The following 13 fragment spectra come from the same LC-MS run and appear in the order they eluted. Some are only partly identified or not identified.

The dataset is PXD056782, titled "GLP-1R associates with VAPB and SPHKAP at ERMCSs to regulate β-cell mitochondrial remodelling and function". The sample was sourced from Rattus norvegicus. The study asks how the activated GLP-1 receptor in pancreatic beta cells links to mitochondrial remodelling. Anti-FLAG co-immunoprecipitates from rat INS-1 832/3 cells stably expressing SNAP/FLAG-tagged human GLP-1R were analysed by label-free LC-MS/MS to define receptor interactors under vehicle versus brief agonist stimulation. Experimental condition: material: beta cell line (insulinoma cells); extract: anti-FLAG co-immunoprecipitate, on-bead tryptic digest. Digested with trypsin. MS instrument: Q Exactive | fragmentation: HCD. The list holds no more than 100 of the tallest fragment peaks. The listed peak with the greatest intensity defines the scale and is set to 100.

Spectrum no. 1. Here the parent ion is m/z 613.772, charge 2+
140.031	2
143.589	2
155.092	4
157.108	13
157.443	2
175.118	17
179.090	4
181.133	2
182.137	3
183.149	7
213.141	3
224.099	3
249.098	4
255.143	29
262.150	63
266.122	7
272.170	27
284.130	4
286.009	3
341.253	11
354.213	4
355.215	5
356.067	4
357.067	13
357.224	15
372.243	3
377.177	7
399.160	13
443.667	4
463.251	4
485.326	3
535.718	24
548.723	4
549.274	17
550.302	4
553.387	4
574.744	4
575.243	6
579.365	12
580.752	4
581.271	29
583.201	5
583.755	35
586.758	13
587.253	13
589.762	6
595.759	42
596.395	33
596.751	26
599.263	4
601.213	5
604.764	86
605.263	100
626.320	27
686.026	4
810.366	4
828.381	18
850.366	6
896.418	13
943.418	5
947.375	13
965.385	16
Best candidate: ISRPGDSDDSR, carrying a sodium ion in place of a proton (+21.982 Da) at an undetermined site
Est. probability: 0.90
Species: Rattus norvegicus
Peak labels: 157.108 = y1-H2O | 175.118 = y1 | 262.150 = y2 | 357.224 = b3 | 399.160 = y3 | 548.723 = y10-NH3++ | 583.201 = y5-H2O | 601.213 = y5 | 604.764 = parent-H2O++ | 605.263 = parent-NH3++ | 626.320 = b6 | 810.366 = b8-H2O | 828.381 = b8 | 947.375 = b9-H2O | 965.385 = b9

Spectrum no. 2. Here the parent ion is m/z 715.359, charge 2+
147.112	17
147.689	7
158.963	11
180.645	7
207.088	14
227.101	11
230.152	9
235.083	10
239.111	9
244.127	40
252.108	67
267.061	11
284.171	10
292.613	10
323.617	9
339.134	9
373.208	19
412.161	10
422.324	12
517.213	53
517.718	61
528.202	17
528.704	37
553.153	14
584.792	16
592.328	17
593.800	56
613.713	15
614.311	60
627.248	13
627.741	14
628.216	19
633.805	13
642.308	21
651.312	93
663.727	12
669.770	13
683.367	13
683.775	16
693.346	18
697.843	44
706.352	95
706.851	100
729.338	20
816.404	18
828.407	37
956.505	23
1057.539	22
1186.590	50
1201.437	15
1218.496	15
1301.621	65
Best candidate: KDETKVDGVSTTK + a sodium ion in place of a proton (+21.982 Da) (site open)
Est. probability: 0.90
Species: Rattus norvegicus
Peak labels: 147.112 = y1 | 227.101 = b2-NH3 | 230.152 = y2-H2O | 244.127 = b2 | 584.792 = y11-H2O++ | 592.328 = y6 | 593.800 = y11++ | 642.308 = b12++ | 651.312 = y12++ | 683.367 = b6-H2O | 706.352 = parent-H2O++ | 706.851 = parent-NH3++ | 729.338 = y7 | 828.407 = y8 | 956.505 = y9 | 1057.539 = y10 | 1186.590 = y11 | 1301.621 = y12

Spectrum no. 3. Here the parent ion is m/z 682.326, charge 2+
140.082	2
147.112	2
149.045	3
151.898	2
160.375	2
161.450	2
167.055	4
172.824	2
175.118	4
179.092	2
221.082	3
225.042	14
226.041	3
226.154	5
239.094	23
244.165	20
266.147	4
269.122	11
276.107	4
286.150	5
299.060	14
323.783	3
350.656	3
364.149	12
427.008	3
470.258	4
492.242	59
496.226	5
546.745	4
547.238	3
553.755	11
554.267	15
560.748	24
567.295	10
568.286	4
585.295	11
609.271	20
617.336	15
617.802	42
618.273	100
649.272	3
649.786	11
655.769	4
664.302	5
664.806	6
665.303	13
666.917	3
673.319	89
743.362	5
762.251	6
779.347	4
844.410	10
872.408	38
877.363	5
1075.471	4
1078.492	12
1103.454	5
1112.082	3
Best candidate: EREAVSAEPEPK with a sodium ion in place of a proton (+21.982 Da) (unlocalised)
Est. probability: 0.90
Species: Rattus norvegicus
Peak labels: 147.112 = y1 | 226.154 = y2-H2O | 244.165 = y2 | 269.122 = b2-NH3 | 286.150 = b2 | 492.242 = y4 | 560.748 = b10++ | 567.295 = b5-H2O | 585.295 = b5 | 609.271 = b11++ | 617.802 = y11++ | 673.319 = parent-H2O++ | 743.362 = b7 | 779.347 = y7 | 844.410 = a8 | 872.408 = b8 | 1078.492 = y10 | 1103.454 = b10-NH3

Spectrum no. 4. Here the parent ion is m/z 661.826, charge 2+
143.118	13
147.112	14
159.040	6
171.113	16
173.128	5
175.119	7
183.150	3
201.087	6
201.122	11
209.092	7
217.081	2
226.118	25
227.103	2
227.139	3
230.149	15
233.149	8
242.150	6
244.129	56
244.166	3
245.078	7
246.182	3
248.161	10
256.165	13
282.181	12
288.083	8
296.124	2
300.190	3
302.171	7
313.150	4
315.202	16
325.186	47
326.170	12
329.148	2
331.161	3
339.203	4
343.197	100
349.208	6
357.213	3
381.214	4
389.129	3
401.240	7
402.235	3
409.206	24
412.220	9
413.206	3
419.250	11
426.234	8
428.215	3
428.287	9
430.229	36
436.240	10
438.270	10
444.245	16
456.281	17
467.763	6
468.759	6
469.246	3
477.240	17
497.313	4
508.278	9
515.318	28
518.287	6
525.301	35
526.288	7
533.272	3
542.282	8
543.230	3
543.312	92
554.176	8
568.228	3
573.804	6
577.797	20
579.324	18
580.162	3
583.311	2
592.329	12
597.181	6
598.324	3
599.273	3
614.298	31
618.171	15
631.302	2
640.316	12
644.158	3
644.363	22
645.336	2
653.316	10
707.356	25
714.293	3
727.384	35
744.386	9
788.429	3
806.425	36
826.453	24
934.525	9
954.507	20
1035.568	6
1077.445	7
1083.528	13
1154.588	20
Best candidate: (+43.01)-DETKVDGVSTTK
Est. probability: 0.90
Mods: carbamylation on the N-terminus; Species: Rattus norvegicus
Peak labels: 147.112 = y1 | 159.040 = b1 | 230.149 = y2-H2O | 248.161 = y2 | 288.083 = b2 | 349.208 = y3 | 389.129 = b3 | 436.240 = y4 | 467.763 = y9++ | 518.287 = y10++ | 573.804 = y11-H2O++ | 592.329 = y6 | 599.273 = b5-NH3 | 653.316 = parent-NH3++ | 707.356 = y7 | 714.293 = b6-NH3 | 806.425 = y8 | 934.525 = y9 | 1035.568 = y10

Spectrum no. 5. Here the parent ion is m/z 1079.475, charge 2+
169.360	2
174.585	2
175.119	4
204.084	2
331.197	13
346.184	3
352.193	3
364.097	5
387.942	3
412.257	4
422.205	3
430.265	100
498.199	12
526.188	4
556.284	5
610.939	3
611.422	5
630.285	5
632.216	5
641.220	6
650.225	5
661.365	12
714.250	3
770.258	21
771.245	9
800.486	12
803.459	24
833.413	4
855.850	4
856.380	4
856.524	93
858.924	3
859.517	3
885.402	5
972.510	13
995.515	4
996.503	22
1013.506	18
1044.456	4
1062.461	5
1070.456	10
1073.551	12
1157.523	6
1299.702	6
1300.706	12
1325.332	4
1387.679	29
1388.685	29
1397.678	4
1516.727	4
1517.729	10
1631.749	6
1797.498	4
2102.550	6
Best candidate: DGESHDEPESLQGDTTLGNR at M+1
Est. probability: 0.90
Mods: none
Peak labels: 175.119 = y1 | 346.184 = y3 | 526.188 = b5 | 641.220 = b6 | 661.365 = y6 | 770.258 = b7 | 833.413 = y8 | 1070.456 = parent-NH3++ | 1387.679 = y13 | 1388.685 = y13 iso1 | 1516.727 = y14 | 1517.729 = y14 iso1 | 1631.749 = y15

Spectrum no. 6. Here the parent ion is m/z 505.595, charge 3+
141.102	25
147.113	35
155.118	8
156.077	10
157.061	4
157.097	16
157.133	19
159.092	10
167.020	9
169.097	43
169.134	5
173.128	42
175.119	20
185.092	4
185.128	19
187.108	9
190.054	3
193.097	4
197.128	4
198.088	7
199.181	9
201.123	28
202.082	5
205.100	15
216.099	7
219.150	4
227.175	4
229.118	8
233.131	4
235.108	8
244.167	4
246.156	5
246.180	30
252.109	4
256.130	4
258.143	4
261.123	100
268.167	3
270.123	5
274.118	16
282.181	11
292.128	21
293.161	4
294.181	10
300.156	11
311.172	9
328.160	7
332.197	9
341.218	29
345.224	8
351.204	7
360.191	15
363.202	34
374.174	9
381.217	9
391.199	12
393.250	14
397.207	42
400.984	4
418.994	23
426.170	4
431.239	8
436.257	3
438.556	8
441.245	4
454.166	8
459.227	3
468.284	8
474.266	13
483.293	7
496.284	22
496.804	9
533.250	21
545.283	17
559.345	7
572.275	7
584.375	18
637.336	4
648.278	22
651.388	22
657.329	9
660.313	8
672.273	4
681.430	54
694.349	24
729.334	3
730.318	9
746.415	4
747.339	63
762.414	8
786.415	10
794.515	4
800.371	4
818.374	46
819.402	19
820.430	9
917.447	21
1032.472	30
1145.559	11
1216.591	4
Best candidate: LSPALDVASDNHFK at M+1
Est. probability: 0.99
Mods: none; Species: Rattus norvegicus
Peak labels: 147.113 = y1 | 173.128 = a2 | 201.123 = b2 | 256.130 = internal-SPA | 258.143 = internal-VAS | 282.181 = internal-PAL | 294.181 = y2 | 300.156 = internal-ALD | 351.204 = b4-H2O | 374.174 = y6++ | 397.207 = internal-PALD | 431.239 = y3 | 438.556 = y12+++ | 454.166 = internal-SDNH | 459.227 = y8++ | 545.283 = y4 | 657.329 = y12++ | 660.313 = y5 | 729.334 = y6-H2O | 730.318 = y6-NH3 | 747.339 = y6 | 800.371 = y7-H2O | 818.374 = y7 | 917.447 = y8 | 1032.472 = y9 | 1145.559 = y10 | 1216.591 = y11

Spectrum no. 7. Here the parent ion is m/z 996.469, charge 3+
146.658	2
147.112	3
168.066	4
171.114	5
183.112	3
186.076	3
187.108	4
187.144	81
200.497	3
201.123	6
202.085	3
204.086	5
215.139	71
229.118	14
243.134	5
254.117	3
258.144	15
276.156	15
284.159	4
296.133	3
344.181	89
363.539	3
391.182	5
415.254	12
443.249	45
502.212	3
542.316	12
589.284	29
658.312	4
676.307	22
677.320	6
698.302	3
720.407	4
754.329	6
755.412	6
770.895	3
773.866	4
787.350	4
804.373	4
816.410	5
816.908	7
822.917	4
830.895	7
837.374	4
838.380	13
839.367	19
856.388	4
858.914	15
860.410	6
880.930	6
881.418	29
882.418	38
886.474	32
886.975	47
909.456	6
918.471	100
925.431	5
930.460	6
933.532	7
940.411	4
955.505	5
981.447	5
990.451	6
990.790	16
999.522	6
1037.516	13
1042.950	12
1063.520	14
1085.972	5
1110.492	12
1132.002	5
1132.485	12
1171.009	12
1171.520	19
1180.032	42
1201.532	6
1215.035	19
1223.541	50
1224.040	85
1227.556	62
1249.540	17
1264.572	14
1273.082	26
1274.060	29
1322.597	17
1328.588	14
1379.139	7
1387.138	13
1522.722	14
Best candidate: unassigned

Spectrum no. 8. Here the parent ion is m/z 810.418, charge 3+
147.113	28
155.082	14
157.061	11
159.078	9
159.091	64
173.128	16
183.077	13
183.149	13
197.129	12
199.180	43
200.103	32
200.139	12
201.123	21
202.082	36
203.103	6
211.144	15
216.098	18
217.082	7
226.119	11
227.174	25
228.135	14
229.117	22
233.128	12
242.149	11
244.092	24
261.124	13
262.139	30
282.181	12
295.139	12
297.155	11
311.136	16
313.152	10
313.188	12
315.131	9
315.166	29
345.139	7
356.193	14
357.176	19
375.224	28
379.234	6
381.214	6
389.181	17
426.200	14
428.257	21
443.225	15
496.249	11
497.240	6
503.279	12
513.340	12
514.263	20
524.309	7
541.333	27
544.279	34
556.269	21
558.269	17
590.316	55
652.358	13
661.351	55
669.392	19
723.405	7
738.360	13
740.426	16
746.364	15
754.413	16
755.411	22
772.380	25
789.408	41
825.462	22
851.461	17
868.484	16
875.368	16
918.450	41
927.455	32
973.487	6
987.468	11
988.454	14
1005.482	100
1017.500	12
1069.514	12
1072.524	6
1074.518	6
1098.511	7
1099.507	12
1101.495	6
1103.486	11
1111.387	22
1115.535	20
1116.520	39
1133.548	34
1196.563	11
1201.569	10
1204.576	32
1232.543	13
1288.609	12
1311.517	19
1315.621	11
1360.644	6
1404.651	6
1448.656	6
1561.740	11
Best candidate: LISNLQAQLDQAQSEQASQLDK at M+1
Est. probability: 0.98
Mods: none; Species: Rattus norvegicus
Peak labels: 147.113 = y1 | 159.078 = internal-AS | 173.128 = internal-IS-CO | 199.180 = a2 | 200.103 = internal-QA | 200.139 = internal-NL-CO | 201.123 = internal-IS | 202.082 = internal-SN | 216.098 = internal-QS | 217.082 = internal-SE | 227.174 = b2 | 228.135 = internal-NL | 229.117 = internal-LD | 242.149 = internal-LQ | 244.092 = internal-DQ | 262.139 = y2 | 297.155 = internal-ISN-H2O | 313.188 = internal-LQA | 315.131 = internal-DQA | 315.166 = internal-ISN | 345.139 = internal-QSE | 356.193 = internal-NLQ | 357.176 = internal-QLD | 375.224 = y3 | 443.225 = internal-SNLQ | 503.279 = y4 | 513.340 = a5 | 524.309 = b5-NH3 | 541.333 = b5 | 558.269 = y10-H2O++ | 590.316 = y5 | 652.358 = b6-NH3 | 661.351 = y6 | 669.392 = b6 | 723.405 = b7-NH3 | 740.426 = b7 | 772.380 = y7-NH3 | 789.408 = y7 | 851.461 = b8-NH3 | 868.484 = b8 | 918.450 = y8 | 987.468 = y9-H2O | 988.454 = y9-NH3 | 1005.482 = y9 | 1115.535 = y10-H2O | 1116.520 = y10-NH3 | 1133.548 = y10 | 1204.576 = y11 | 1315.621 = y12-NH3

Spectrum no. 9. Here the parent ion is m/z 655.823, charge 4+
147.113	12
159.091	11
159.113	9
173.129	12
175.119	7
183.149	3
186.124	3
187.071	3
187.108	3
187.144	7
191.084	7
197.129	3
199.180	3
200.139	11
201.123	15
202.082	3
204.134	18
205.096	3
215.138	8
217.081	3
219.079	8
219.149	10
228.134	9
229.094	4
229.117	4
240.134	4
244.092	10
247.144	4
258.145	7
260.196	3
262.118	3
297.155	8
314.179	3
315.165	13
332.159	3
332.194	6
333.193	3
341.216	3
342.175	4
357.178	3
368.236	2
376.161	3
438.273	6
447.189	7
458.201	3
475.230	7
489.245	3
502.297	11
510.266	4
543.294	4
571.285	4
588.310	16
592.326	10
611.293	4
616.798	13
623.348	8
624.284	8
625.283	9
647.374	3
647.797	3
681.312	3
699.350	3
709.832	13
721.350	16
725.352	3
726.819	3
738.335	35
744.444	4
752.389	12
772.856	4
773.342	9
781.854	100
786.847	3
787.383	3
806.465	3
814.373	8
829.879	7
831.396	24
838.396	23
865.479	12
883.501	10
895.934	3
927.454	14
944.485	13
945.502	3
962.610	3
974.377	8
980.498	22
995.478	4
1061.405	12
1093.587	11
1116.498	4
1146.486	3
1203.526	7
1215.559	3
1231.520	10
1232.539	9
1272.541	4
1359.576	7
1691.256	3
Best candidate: VFNNIGADLLSGGESENREDGLQGK at M+1
Est. probability: 0.99
Mods: none; Species: Rattus norvegicus
Peak labels: 147.113 = y1 | 173.129 = internal-LS-CO | 186.124 = y2-H2O | 187.071 = internal-AD | 187.108 = y2-NH3 | 200.139 = internal-NI-CO | 201.123 = internal-LS | 202.082 = internal-SGG | 204.134 = y2 | 217.081 = internal-ES | 219.149 = a2 | 228.134 = internal-NI | 229.094 = internal-NN | 229.117 = internal-DL | 240.134 = internal-LSG-H2O | 244.092 = internal-EN | 247.144 = b2 | 258.145 = internal-LSG | 262.118 = internal-FN | 314.179 = y3-H2O | 315.165 = y3-NH3 | 332.194 = y3 | 333.193 = a3 | 342.175 = internal-NNI | 357.178 = internal-IGAD | 376.161 = internal-FNN | 458.201 = b4-NH3 | 475.230 = b4 | 489.245 = internal-FNNI | 502.297 = y5 | 571.285 = b5-NH3 | 588.310 = b5 | 616.798 = y11++ | 681.312 = y12++ | 699.350 = b7-NH3 | 709.832 = y13++ | 738.335 = y14++ | 772.856 = y15-H2O++ | 773.342 = y15-NH3++ | 781.854 = y15++ | 814.373 = b8-NH3 | 829.879 = y16-NH3++ | 831.396 = b8 | 838.396 = y16++ | 927.454 = b9-NH3 | 944.485 = b9 | 1215.559 = y11-NH3

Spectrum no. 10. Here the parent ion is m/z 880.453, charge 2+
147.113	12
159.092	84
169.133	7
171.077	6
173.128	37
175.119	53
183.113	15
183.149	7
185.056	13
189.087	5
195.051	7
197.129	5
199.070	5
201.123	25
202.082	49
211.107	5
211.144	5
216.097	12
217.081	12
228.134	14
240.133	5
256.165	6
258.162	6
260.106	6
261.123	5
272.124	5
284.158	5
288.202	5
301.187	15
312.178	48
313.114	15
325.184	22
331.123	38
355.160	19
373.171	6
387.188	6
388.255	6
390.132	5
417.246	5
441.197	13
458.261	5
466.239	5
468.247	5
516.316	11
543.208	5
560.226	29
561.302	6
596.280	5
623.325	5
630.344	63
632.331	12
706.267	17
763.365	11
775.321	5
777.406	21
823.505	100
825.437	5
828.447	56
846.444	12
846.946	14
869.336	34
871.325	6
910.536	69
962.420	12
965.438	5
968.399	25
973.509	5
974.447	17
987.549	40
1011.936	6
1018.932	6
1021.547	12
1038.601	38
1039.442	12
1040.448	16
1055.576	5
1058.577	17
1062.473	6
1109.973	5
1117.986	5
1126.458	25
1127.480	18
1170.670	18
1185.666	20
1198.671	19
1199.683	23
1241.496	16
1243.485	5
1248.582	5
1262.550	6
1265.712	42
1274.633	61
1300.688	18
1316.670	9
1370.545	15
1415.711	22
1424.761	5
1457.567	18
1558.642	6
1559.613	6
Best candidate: NSEYPLNLPVEDIQK at M+1
Est. probability: 0.80
Peak labels: 147.113 = y1 | 185.056 = b2-NH3 | 202.082 = b2 | 313.114 = b3-H2O | 331.123 = b3 | 388.255 = y3 | 632.331 = y5 | 828.447 = y7 | 1055.576 = y9 | 1265.712 = y11

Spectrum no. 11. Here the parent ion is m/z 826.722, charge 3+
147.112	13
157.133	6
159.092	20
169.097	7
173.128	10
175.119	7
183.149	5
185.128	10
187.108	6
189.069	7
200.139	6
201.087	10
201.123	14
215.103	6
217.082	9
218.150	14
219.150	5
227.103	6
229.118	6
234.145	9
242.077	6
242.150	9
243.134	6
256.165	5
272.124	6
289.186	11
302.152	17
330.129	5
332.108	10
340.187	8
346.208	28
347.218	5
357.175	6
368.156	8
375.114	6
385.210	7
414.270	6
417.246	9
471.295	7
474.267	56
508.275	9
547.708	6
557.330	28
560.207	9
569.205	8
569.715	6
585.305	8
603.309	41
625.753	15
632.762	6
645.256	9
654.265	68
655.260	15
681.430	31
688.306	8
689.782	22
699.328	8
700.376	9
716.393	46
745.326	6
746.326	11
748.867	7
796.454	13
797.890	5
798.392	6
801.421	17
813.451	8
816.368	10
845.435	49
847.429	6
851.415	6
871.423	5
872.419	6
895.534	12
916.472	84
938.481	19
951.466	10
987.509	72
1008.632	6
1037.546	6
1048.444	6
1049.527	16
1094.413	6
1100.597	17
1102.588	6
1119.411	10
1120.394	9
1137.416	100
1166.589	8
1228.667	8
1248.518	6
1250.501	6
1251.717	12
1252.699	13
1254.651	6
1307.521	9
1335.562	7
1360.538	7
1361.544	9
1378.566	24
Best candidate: (+43.01)-SEDSTKDDTDLGALAAEIEGAGAAK
Est. probability: 0.80
Peak labels: 147.112 = y1 | 157.133 = internal-AL-CO | 185.128 = internal-AL | 200.139 = y2-H2O | 201.087 = internal-AE | 201.123 = y2-NH3 | 217.082 = internal-DT | 218.150 = y2 | 229.118 = internal-DL | 242.077 = b2-H2O | 242.150 = internal-LGA | 243.134 = internal-EI | 256.165 = internal-ALA | 272.124 = internal-AAE | 289.186 = y3 | 332.108 = internal-EDS | 346.208 = y4 | 357.175 = internal-DLGA | 375.114 = b3 | 385.210 = internal-LAAE | 417.246 = y5 | 474.267 = y6 | 560.207 = b10-H2O++ | 585.305 = y7-H2O | 603.309 = y7 | 625.753 = b11++ | 645.256 = b12-H2O++ | 654.265 = b12++ | 689.782 = b13++ | 716.393 = y8 | 746.326 = b14++ | 845.435 = y9 | 916.472 = y10 | 987.509 = y11 | 1100.597 = y12 | 1119.411 = b10-H2O | 1120.394 = b10-NH3 | 1137.416 = b10 | 1250.501 = b11 | 1307.521 = b12 | 1360.538 = b13-H2O | 1361.544 = b13-NH3 | 1378.566 = b13

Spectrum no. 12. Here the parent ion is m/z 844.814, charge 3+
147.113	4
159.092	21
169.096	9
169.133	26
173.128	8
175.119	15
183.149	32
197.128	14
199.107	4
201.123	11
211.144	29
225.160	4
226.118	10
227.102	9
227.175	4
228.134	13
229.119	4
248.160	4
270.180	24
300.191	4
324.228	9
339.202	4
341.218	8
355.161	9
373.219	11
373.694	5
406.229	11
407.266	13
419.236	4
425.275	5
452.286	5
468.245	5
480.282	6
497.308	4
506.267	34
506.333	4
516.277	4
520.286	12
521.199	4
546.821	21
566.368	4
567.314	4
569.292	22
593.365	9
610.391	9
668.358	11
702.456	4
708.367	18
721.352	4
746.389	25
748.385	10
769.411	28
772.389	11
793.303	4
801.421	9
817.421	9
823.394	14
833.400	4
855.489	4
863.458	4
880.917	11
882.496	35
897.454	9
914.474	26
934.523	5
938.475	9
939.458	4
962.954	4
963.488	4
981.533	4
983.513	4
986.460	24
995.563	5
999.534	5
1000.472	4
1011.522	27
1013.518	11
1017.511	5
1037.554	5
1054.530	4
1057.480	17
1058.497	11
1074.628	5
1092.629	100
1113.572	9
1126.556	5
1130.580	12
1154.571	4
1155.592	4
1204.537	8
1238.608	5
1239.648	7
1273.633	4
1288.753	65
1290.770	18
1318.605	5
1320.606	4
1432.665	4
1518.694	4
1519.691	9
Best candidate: GVILNISSASGMLPVPLLTVYSATK at M+1
Est. probability: 0.99
Mods: none; Species: Rattus norvegicus
Peak labels: 147.113 = y1 | 248.160 = y2 | 270.180 = b3 | 324.228 = internal-PLL | 341.218 = internal-ILN | 406.229 = y4 | 407.266 = internal-LPVP | 425.275 = internal-PLLT | 480.282 = b5-NH3 | 497.308 = b5 | 546.821 = y10++ | 569.292 = y5 | 593.365 = b6-NH3 | 610.391 = b6 | 668.358 = y6 | 769.411 = y7 | 855.489 = b9 | 882.496 = y8 | 981.533 = b11-H2O | 995.563 = y9 | 999.534 = b11 | 1074.628 = y10-H2O | 1092.629 = y10 | 1113.572 = b12-NH3 | 1130.580 = b12 | 1288.753 = y12

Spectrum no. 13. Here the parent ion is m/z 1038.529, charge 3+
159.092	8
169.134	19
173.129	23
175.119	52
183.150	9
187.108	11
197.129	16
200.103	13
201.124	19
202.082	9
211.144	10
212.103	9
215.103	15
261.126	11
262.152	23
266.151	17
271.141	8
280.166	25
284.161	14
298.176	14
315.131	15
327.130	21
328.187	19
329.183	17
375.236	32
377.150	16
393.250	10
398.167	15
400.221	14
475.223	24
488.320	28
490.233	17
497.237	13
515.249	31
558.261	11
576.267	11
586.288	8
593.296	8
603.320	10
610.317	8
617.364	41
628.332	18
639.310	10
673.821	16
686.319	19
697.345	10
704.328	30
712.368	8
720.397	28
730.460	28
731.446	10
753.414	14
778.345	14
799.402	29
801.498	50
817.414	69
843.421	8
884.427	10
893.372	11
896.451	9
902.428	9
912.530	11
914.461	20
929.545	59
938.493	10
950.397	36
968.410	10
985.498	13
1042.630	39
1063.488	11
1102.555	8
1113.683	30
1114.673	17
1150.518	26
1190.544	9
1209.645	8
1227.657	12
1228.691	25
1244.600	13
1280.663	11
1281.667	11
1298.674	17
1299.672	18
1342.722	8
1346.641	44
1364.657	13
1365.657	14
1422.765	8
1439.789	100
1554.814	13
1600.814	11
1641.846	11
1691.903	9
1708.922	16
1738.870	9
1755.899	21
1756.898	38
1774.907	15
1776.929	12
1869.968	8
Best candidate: SLQADISQAAQMINSDPNDALQALEILSR at M+1
Est. probability: 0.98
Mods: none; Species: Rattus norvegicus
Peak labels: 173.129 = a2 | 175.119 = y1 | 200.103 = internal-QA | 201.124 = b2 | 202.082 = internal-NS | 212.103 = internal-PN | 262.152 = y2 | 271.141 = internal-QAA | 315.131 = internal-QAD | 327.130 = internal-DPN | 329.183 = b3 | 375.236 = y3 | 398.167 = internal-PNDA | 400.221 = b4 | 488.320 = y4 | 497.237 = b5-H2O | 515.249 = b5 | 610.317 = b6-H2O | 617.364 = y5 | 628.332 = b6 | 639.310 = internal-PNDALQ | 697.345 = b7-H2O | 720.397 = y13++ | 843.421 = b8 | 896.451 = b9-H2O | 914.461 = b9 | 929.545 = y8 | 985.498 = b10 | 1042.630 = y9 | 1228.691 = y11 | 1244.600 = b12 | 1299.672 = y24++ | 1342.722 = y12 | 1422.765 = y13-NH3 | 1439.789 = y13 | 1554.814 = y14 | 1641.846 = y15 | 1738.870 = y16-NH3 | 1755.899 = y16 | 1756.898 = y16 iso1